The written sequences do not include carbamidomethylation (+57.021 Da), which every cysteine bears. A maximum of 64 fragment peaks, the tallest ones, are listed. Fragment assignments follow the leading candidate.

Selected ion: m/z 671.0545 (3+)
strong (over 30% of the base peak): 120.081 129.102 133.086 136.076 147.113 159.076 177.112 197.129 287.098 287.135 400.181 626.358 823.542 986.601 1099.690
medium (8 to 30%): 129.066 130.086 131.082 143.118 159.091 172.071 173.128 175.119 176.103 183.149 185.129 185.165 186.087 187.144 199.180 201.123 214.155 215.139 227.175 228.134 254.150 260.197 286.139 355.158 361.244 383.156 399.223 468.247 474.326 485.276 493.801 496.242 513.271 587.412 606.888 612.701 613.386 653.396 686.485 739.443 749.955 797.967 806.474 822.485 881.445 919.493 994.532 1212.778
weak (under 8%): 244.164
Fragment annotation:
| m/z | ion |
|---|---|
| 129.10 | y(1)-H2O |
| 130.09 | y(1)-NH3 |
| 131.08 | a(2) |
| 136.08 | imm. Y |
| 147.11 | y(1) |
| 159.08 | b(2) |
| 172.07 | internal NG |
| 186.09 | internal GQ |
| 187.14 | internal LT-CO |
| 197.13 | internal LT-H2O |
| 199.18 | internal LL-CO |
| 215.14 | internal LT |
| 227.18 | internal LL |
| 228.13 | internal IN |
| 260.20 | y(2) |
| 286.14 | internal GDL |
| 287.10 | internal NGD |
| 287.14 | b(3) |
| 361.24 | y(3) |
| 399.22 | internal GDLL |
| 400.18 | internal INGD |
| 474.33 | y(4) |
| 493.80 | y(8)++ |
| 587.41 | y(5) |
| 606.89 | y(10)++ |
| 686.49 | y(6) |
| 797.97 | y(14)-NH3++ |
| 806.47 | y(14)++ |
| 823.54 | y(7) |
| 986.60 | y(8) |
| 1099.69 | y(9) |
| 1212.78 | y(10) |
Rank 1: TGQINGDLLIYHVLLTLK 0.99
Modifications: none
Elemental formula: C93H155N23O26
Calculated monoisotopic mass: 2010.1514 Da
Intensity explained: 58%
Bond coverage: 13 of 17
From protein: Neurofibromin (NF1, P21359)
Residues: 1615-1632
Residues whose order the peaks leave open: T1-G2, N5-L8

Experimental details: Source organism: Homo sapiens. The sample: run type: fraction series; strain: HEK293; material: cells; dose: 250 µg peptide; fraction: 06. The peptides come from proteins digested with trypsin. Fragment ions were generated by HCD.